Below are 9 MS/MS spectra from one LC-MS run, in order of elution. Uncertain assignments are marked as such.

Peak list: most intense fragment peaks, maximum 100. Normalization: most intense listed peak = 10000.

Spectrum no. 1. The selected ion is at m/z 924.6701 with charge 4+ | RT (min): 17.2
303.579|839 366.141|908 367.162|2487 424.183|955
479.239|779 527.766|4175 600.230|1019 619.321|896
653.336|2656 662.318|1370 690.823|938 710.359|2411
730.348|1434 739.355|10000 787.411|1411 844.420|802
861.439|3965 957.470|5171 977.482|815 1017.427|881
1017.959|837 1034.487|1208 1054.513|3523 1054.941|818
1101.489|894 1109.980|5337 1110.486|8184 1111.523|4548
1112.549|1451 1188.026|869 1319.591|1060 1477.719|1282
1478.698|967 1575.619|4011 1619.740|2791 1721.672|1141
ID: VGDRGPAGPP(ox)GGP(ox)GDKGDP(ox)GEDGQPGPDGPP(ox)GPAGTTGQR (0.35)
Annotated peaks: [(619.321, "y6"), (787.411, "y8"), (844.420, "y9"), (957.470, "y10"), (479.239, "y10^2+"), (1054.513, "y11"), (527.766, "y11^2+"), (662.318, "y14^2+"), (690.823, "y15^2+"), (1477.719, "y16"), (739.355, "y16^2+"), (653.336, "b7"), (710.359, "b8"), (977.482, "b11"), (1034.487, "b12"), (1319.591, "b15"), (1619.740, "b18"), (1017.427, "b22^2+"), (1109.980, "b24^2+"), (730.348, "y16-H2O^2+"), (1101.489, "b24-NH3^2+"), (367.162, "int(PGPD)"), (424.183, "int(PGPDG)"), (1110.486, "b24^2+ isotope")]

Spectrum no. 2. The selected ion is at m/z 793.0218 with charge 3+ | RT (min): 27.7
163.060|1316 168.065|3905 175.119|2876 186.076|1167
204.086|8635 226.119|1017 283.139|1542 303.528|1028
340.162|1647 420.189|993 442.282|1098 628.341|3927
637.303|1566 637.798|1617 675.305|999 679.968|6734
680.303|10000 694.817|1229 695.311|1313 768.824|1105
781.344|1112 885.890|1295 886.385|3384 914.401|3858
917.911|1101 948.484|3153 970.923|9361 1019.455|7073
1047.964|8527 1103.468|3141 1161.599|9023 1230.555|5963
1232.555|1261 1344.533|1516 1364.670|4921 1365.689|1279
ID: GPQGPP(ox)GPP(ox)GDDGMRGEDGEIGPR (0.35)
Annotated peaks: [(175.119, "y1"), (442.282, "y4"), (628.341, "y6"), (637.303, "y12^2+"), (694.817, "y13^2+"), (885.890, "y17^2+"), (914.401, "y18^2+"), (970.923, "y19^2+"), (1019.455, "y20^2+"), (1047.964, "y21^2+"), (283.139, "b3"), (340.162, "b4"), (1103.468, "y22-NH3^2+"), (420.189, "b5-NH3"), (226.119, "int(PQ)")]

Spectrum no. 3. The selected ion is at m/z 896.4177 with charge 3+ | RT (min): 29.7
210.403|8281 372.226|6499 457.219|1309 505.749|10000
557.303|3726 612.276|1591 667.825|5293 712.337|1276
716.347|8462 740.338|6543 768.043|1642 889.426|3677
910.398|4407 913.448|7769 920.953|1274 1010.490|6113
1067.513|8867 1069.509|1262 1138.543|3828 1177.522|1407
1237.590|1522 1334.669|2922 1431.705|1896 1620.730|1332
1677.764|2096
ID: GAPGDRGEP(ox)GPP(ox)GPAGFAGPP(ox)GADGQPGAK (0.35)
Annotated peaks: [(372.226, "y4"), (557.303, "y6"), (913.448, "y10"), (457.219, "y10^2+"), (1010.490, "y11"), (505.749, "y11^2+"), (1067.513, "y12"), (1138.543, "y13"), (889.426, "y20^2+"), (740.338, "b8"), (910.398, "b10"), (1177.522, "b13"), (1620.730, "b18"), (1677.764, "b19"), (712.337, "a8"), (612.276, "int(PGDRGE)")]

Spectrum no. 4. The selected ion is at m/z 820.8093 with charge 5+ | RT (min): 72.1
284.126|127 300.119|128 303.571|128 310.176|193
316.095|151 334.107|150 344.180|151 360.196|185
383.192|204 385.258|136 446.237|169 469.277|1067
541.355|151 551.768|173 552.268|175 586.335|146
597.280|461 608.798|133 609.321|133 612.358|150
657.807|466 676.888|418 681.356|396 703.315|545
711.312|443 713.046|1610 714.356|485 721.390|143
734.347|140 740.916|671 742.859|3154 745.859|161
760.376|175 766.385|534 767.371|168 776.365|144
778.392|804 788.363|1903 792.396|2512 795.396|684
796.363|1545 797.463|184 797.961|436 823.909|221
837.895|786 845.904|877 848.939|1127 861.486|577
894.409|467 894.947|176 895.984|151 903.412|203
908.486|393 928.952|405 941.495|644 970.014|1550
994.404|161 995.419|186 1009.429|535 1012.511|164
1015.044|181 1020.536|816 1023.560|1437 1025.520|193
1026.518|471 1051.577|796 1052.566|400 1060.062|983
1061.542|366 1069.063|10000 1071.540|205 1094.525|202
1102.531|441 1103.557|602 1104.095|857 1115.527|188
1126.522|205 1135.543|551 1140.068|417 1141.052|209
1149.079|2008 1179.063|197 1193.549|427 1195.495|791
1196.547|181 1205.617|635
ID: KAPDAGGC(cam)LHADP(ox)DLGVLC(cam)PTGC(cam)QLQEALLQQERPIR (0.30)
Annotated peaks: [(385.258, "y3"), (541.355, "y4"), (612.358, "y10^2+"), (676.888, "y11^2+"), (740.916, "y12^2+"), (797.463, "y13^2+"), (861.486, "y14^2+"), (941.495, "y15^2+"), (970.014, "y16^2+"), (1020.536, "y17^2+"), (1069.063, "y18^2+"), (713.046, "y18^3+"), (1149.079, "y19^2+"), (766.385, "y19^3+"), (1205.617, "y20^2+"), (1193.549, "b12"), (597.280, "b12^2+"), (711.312, "b14^2+"), (796.363, "b16^2+"), (845.904, "b17^2+"), (1060.062, "y18-H2O^2+"), (1140.068, "y19-H2O^2+"), (284.126, "int(APD)"), (300.119, "int(ADP(ox))")]

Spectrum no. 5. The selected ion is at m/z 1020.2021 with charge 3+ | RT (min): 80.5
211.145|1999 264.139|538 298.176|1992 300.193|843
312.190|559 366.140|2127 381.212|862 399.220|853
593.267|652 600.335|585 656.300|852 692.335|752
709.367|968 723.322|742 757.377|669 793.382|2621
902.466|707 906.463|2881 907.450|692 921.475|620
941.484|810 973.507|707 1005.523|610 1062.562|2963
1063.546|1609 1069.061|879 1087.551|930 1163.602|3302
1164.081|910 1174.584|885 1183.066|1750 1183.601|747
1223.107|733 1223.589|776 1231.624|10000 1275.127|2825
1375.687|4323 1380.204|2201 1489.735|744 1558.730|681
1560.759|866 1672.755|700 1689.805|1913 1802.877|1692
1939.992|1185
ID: VVTPLSPPTNLHLEANPDTGVLTVSW(ox)ER (0.70)
Annotated peaks: [(593.267, "y4"), (692.335, "y5"), (793.382, "y6"), (906.463, "y7"), (1005.523, "y8"), (1062.562, "y9"), (1163.602, "y10"), (1375.687, "y12"), (1489.735, "y13"), (1560.759, "y14"), (1689.805, "y15"), (1802.877, "y16"), (1231.624, "y22^2+"), (1275.127, "y23^2+"), (1380.204, "y25^2+"), (300.193, "b3"), (1672.755, "y15-NH3"), (1174.584, "y21-NH3^2+"), (1223.107, "y22-NH3^2+"), (211.145, "int(PL)"), (298.176, "int(VTP)"), (312.190, "int(TPL)"), (399.220, "int(TPLS)")]

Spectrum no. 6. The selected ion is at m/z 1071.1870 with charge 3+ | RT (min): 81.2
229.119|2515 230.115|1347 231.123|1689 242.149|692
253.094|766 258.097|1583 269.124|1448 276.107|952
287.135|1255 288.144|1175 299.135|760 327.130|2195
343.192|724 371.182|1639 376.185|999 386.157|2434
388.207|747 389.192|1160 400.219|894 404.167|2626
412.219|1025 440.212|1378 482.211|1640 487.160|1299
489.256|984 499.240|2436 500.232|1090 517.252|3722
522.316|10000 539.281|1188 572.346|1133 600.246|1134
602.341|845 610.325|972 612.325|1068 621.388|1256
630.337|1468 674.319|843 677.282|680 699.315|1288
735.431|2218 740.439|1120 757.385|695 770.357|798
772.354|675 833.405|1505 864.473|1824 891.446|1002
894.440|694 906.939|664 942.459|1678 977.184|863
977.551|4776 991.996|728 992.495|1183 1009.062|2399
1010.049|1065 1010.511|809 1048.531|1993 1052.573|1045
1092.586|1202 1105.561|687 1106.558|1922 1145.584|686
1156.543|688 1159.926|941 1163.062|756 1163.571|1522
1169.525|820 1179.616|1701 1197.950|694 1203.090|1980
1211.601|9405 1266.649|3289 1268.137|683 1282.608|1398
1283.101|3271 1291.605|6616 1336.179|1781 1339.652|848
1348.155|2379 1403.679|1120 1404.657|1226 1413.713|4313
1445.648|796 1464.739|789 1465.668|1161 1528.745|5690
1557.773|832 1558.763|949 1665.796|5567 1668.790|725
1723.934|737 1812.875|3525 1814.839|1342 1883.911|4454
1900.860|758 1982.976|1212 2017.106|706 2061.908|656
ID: IN(deam)GTQIC(cam)PNDLVAFHDFSSDLENVPHLR picked at isotope +2 (0.90)
Modified residues: deamidation on N2 and carbamidomethylation on C7
Intensity explained: 61%
Organism: Homo sapiens
Annotated peaks: [(522.316, "y4"), (621.388, "y5"), (735.431, "y6"), (864.473, "y7"), (977.551, "y8"), (1092.586, "y9"), (1179.616, "y10"), (1266.649, "y11"), (1413.713, "y12"), (1528.745, "y13"), (1665.796, "y14"), (833.405, "y14^2+"), (1812.875, "y15"), (906.939, "y15^2+"), (1883.911, "y16"), (942.459, "y16^2+"), (1982.976, "y17"), (991.996, "y17^2+"), (1048.531, "y18^2+"), (1163.062, "y20^2+"), (1211.601, "y21^2+"), (1291.605, "y22^2+"), (1348.155, "y23^2+"), (229.119, "b2"), (1203.090, "y21-NH3^2+"), (1282.608, "y22-H2O^2+"), (1283.101, "y22-NH3^2+"), (1339.652, "y23-NH3^2+"), (1403.679, "y24-NH3^2+"), (610.325, "b6-H2O"), (770.357, "b7-H2O"), (230.115, "int(TQ)"), (242.149, "int(QI)"), (253.094, "int(HD)"), (269.124, "int(GTQ-H2O)"), (287.135, "int(GTQ)"), (327.130, "int(PND)"), (400.219, "int(GTQI)"), (487.160, "int(C(cam)PND)"), (539.281, "int(PNDLV)"), (992.495, "y17^2+ isotope"), (1163.571, "y20^2+ isotope")]

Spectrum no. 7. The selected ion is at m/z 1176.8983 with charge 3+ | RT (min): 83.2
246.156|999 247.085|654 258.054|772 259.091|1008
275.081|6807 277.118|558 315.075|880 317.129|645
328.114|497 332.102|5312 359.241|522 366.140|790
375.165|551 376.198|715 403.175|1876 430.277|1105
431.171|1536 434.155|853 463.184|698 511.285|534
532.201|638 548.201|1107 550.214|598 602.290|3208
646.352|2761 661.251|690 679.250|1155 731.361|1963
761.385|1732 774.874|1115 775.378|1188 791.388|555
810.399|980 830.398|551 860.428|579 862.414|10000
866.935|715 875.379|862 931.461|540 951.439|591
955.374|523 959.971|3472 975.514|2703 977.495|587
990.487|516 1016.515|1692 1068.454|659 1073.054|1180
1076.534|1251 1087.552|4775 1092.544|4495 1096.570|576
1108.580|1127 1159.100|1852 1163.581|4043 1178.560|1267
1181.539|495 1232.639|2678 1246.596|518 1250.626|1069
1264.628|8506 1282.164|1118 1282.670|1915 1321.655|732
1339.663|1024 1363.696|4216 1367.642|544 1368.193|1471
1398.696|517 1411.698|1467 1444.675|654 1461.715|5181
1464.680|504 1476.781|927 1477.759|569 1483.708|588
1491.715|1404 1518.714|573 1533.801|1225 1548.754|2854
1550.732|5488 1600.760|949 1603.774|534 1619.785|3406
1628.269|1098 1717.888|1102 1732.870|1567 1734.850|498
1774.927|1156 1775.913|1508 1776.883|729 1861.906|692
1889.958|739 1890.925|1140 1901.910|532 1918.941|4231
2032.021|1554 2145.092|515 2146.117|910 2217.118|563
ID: NC(cam)GVNC(cam)SGDVFTALIGEIASPNYPKPYPENSR picked at isotope +2 (0.85)
Modified residues: carbamidomethylation on C2 and carbamidomethylation on C6
Intensity explained: 55%
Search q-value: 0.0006
Organism: Homo sapiens
Annotated peaks: [(376.198, "y3"), (602.290, "y5"), (862.414, "y7"), (990.487, "y8"), (1087.552, "y9"), (1250.626, "y10"), (1461.715, "y12"), (731.361, "y12^2+"), (1548.754, "y13"), (774.874, "y13^2+"), (1619.785, "y14"), (810.399, "y14^2+"), (1732.870, "y15"), (866.935, "y15^2+"), (1861.906, "y16"), (931.461, "y16^2+"), (1918.941, "y17"), (959.971, "y17^2+"), (2032.021, "y18"), (1016.515, "y18^2+"), (2145.092, "y19"), (1073.054, "y19^2+"), (1108.580, "y20^2+"), (1159.100, "y21^2+"), (1232.639, "y22^2+"), (1282.164, "y23^2+"), (1339.663, "y24^2+"), (1368.193, "y25^2+"), (1411.698, "y26^2+"), (1491.715, "y27^2+"), (275.081, "b2"), (332.102, "b3"), (431.171, "b4"), (1444.675, "y12-NH3"), (1901.910, "y17-NH3"), (258.054, "b2-NH3"), (315.075, "b3-NH3"), (247.085, "a2"), (403.175, "a4"), (317.129, "int(C(cam)GV)"), (375.165, "int(PNY)"), (775.378, "y13^2+ isotope"), (1282.670, "y23^2+ isotope")]

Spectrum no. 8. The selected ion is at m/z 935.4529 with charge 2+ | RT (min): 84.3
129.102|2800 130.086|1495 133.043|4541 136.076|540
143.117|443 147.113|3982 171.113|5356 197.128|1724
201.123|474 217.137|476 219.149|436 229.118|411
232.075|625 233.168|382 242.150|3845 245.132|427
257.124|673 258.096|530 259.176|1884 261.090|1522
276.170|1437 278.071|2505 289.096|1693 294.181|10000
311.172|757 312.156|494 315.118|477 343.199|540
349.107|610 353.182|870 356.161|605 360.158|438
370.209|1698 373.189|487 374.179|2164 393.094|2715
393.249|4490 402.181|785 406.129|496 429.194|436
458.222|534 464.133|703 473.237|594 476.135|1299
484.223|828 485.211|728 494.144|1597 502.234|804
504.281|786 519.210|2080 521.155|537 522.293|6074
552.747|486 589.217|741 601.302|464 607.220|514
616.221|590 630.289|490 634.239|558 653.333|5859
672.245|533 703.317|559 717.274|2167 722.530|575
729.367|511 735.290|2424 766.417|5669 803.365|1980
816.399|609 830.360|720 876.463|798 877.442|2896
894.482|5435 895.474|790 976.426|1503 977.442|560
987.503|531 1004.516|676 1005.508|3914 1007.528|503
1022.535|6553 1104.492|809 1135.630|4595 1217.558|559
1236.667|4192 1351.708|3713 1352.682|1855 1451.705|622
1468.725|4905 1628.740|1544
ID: LGAC(cam)N(deam)DTLQQLMEVFK picked at isotope +2 (0.80); else LGAC(cam)NDTLQQLMEVFK picked at isotope +3 (0.10)
Organism: Homo sapiens
Annotated peaks for the first candidate: [(147.113, "y1"), (294.181, "y2"), (393.249, "y3"), (522.293, "y4"), (653.333, "y5"), (766.417, "y6"), (894.482, "y7"), (1022.535, "y8"), (1236.667, "y10"), (171.113, "b2"), (242.150, "b3"), (402.181, "b4"), (129.102, "y1-H2O"), (130.086, "y1-NH3"), (276.170, "y2-H2O"), (504.281, "y4-H2O"), (876.463, "y7-H2O"), (877.442, "y7-NH3"), (1004.516, "y8-H2O"), (1005.508, "y8-NH3"), (143.117, "a2"), (201.123, "int(EV-CO)"), (217.137, "int(LM-CO)"), (229.118, "int(EV)"), (232.075, "int(AC(cam))"), (245.132, "int(LM)"), (257.124, "int(QQ)"), (261.090, "int(ME)"), (289.096, "int(GAC(cam))"), (343.199, "int(TLQ)"), (360.158, "int(MEV)"), (370.209, "int(LQQ)"), (373.189, "int(QLM)"), (458.222, "int(DTLQ)"), (502.234, "int(QLME)"), (133.043, "imm(C(cam))")]

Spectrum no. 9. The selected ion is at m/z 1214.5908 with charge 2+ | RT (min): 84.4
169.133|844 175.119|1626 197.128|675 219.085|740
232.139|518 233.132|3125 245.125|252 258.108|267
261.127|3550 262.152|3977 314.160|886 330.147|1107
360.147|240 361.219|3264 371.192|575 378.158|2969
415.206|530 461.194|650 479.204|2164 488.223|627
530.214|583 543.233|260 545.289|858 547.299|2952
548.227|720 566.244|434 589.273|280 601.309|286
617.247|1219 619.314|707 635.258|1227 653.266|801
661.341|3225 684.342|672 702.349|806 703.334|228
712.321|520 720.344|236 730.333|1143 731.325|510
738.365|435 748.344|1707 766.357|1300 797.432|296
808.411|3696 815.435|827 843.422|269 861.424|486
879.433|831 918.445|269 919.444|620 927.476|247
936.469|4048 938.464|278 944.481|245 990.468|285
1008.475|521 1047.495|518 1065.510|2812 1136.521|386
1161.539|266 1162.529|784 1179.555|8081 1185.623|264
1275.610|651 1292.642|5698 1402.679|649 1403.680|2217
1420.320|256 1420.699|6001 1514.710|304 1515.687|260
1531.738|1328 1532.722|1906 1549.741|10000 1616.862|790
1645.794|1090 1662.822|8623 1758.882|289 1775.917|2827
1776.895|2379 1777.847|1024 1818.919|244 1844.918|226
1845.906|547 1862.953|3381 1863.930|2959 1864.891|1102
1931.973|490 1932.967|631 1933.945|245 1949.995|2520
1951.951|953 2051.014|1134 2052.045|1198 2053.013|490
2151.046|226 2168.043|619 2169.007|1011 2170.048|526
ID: M(ox)LN(deam)TSSLLEQLNEQFNWVSR picked at isotope +2 (0.65); else M(ox)LNTSSLLEQLNEQFNWVSR picked at isotope +3 (0.25)
Organism: Homo sapiens
Annotated peaks for the first candidate: [(175.119, "y1"), (262.152, "y2"), (361.219, "y3"), (547.299, "y4"), (661.341, "y5"), (808.411, "y6"), (936.469, "y7"), (1065.510, "y8"), (1179.555, "y9"), (1292.642, "y10"), (1420.699, "y11"), (1549.741, "y12"), (1662.822, "y13"), (1775.917, "y14"), (1862.953, "y15"), (2051.014, "y17"), (261.127, "b2"), (245.125, "y2-NH3"), (919.444, "y7-NH3"), (1047.495, "y8-H2O"), (1161.539, "y9-H2O"), (1162.529, "y9-NH3"), (1275.610, "y10-NH3"), (1402.679, "y11-H2O"), (1403.680, "y11-NH3"), (1531.738, "y12-H2O"), (1532.722, "y12-NH3"), (1645.794, "y13-NH3"), (1758.882, "y14-NH3"), (1844.918, "y15-H2O"), (1845.906, "y15-NH3"), (1931.973, "y16-H2O"), (197.128, "b2-CH4SO"), (233.132, "a2"), (258.108, "int(EQ)"), (371.192, "int(LEQ)"), (1932.967, "y16-H2O isotope")]

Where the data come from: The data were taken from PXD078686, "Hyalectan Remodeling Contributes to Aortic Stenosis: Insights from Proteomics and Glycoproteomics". Organism: Homo sapiens. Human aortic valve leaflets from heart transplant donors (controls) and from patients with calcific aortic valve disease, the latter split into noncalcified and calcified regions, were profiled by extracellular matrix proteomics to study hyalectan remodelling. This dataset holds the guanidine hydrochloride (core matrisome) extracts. Digested with trypsin. Run on Q Exactive HF, fragmented with HCD.